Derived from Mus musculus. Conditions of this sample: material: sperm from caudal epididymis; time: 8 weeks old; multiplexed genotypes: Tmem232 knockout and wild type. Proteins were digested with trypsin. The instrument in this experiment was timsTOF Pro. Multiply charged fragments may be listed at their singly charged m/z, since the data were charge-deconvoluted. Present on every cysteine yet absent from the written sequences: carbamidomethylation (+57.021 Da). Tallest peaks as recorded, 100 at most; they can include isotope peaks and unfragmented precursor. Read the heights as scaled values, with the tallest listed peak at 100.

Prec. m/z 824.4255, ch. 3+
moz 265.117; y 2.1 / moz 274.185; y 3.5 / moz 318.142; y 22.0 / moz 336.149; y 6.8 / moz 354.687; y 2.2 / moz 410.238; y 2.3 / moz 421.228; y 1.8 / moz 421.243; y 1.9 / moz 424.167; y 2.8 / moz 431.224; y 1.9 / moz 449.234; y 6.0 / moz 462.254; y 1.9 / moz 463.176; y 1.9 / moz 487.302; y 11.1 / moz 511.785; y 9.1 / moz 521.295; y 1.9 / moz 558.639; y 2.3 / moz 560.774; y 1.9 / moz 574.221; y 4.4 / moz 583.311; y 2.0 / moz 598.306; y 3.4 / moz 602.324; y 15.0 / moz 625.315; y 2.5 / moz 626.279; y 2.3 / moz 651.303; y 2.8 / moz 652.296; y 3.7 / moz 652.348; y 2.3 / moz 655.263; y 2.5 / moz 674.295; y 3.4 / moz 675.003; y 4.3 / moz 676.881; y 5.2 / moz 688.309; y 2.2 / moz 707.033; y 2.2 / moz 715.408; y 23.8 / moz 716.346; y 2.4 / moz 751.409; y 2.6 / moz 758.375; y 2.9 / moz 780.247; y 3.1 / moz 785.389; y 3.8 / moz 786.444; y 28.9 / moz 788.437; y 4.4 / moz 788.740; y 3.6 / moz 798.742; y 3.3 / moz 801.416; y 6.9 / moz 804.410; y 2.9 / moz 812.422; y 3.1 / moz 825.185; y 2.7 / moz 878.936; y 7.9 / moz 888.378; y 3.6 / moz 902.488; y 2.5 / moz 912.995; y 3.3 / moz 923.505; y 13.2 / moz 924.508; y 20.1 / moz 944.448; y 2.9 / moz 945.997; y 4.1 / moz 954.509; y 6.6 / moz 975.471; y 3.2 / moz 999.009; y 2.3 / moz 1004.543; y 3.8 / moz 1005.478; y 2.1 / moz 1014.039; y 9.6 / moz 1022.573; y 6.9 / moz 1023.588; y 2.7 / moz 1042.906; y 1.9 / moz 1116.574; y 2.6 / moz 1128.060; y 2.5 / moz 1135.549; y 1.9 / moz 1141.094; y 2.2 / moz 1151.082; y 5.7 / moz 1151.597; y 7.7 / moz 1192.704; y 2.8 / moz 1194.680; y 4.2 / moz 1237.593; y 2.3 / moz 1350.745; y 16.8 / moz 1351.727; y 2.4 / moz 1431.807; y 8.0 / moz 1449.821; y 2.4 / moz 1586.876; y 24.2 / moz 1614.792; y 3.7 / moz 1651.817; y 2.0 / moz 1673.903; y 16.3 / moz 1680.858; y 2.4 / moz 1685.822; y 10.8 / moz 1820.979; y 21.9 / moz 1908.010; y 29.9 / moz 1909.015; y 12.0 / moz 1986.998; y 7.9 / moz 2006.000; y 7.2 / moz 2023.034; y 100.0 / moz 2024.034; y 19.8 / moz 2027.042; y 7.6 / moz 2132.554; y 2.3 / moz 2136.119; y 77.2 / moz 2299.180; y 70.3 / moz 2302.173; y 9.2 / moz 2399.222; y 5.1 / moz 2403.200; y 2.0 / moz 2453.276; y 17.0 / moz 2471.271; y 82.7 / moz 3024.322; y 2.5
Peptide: FTAEDVMAVRMVKEVFGVGVMR
Confidence in the match: low, 60%
Peaks accounted for:
  462.254 y(4)
  560.774 b(10)++
  602.324 y(11)-NH3++
  804.410 b(14)++
  945.997 y(17)-NH3++
  954.509 y(17)++
  1351.727 y(12)
  1908.010 y(17)
  1909.015 y(17) 13C
  2006.000 y(18)-NH3
  2023.034 y(18)
  2024.034 y(18) 13C